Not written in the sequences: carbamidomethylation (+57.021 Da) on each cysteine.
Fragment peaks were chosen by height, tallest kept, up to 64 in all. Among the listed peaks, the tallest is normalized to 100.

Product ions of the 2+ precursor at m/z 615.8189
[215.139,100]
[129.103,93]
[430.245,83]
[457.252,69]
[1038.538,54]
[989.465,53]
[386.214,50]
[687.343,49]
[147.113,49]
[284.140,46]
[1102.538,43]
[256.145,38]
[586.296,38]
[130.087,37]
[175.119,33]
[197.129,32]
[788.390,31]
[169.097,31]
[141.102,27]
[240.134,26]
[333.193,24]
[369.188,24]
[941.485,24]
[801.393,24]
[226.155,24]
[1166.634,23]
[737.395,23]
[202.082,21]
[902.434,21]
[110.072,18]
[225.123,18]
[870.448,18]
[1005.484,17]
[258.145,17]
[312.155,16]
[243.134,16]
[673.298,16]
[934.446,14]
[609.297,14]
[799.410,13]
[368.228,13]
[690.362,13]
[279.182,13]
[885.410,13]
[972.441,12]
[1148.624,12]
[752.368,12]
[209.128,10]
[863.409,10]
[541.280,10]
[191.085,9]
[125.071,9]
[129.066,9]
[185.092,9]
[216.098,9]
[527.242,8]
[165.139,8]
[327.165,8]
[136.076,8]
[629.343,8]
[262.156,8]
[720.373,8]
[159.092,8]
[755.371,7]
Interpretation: KPAASM(+15.99)AQPWK
Confidence: 0.99
Modified residues: oxidation on M6; Theoretical neutral mass: 1229.6227 Da; Matched intensity: 40%; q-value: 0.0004; Order not shown by the fragments: S5-M6, A7-Q8
Assignments: 147.113 (y1); 333.193 (y2); 430.245 (y3); 629.343 (y5); 863.409 (y7); 934.446 (y8); 1005.484 (y9); 1102.538 (y10); 226.155 (b2); 368.228 (b4); 801.393 (b8); 129.103 (y1-H2O); 130.087 (y1-NH3); 541.280 (y4-NH3); 799.410 (y7-CH4SO); 870.448 (y8-CH4SO); 941.485 (y9-CH4SO); 1038.538 (y10-CH4SO); 209.128 (b2-NH3); 279.182 (b3-H2O); 737.395 (b8-CH4SO); 240.134 (int. PAA); 327.165 (int. PAAS); 159.092 (imm. W)

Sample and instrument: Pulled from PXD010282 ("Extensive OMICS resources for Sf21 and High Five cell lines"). Species in the dataset: Spodoptera frugiperda and Trichoplusia ni. Experimental condition: strain: Sf21; material: cells; extract: tryptic peptides, high pH reversed-phase prefractionated; method: MaxQuant Andromeda peak list, HCD FTMS. The protease used was trypsin. The peak lists were processed by MaxQuant, which moves fragments of known charge to their 1+ m/z.